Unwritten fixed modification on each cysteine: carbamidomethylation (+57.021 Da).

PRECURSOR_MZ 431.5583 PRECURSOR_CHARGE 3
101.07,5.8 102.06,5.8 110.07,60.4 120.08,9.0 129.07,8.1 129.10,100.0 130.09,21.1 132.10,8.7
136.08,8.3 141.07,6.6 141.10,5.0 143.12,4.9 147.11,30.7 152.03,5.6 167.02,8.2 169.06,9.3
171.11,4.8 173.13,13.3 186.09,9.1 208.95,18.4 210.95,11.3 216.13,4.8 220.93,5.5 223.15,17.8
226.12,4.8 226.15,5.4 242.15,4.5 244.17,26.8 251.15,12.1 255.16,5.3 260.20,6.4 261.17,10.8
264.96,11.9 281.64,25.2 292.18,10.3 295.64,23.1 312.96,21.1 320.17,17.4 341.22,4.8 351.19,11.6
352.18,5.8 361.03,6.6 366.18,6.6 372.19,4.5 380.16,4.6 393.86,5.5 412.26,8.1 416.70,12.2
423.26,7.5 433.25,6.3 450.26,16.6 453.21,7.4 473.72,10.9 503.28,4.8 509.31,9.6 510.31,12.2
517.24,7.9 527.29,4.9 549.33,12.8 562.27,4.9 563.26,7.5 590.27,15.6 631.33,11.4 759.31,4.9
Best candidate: HIDSHLENSKI (prob. 99%)
Mass error: +0.8 ppm; Intensity explained: 26%; Cleavages seen: 9 of 10; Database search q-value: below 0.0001; Neutral mass: 1291.653 Da; Residues the ladder does not order: H1-I2
Marked peaks:
- 132.10: y1
- 260.20: y2
- 251.15: b2
- 366.18: b3
- 453.21: b4
- 590.27: b5
- 295.64: b5++
- 352.18: b6++
- 416.70: b7++
- 473.72: b8++
- 517.24: b9++
- 223.15: a2
- 562.27: a5
- 102.06: Imm-E
- 110.07: Imm-H

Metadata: The sample analysed here came from Homo sapiens. The sample: material: brain; extract: sarkosyl-insoluble fraction; clinical group: Parkinson's disease; method: label-free LC-MS/MS, Q Exactive Plus. Protease for the digest: trypsin. Dissociation method: HCD.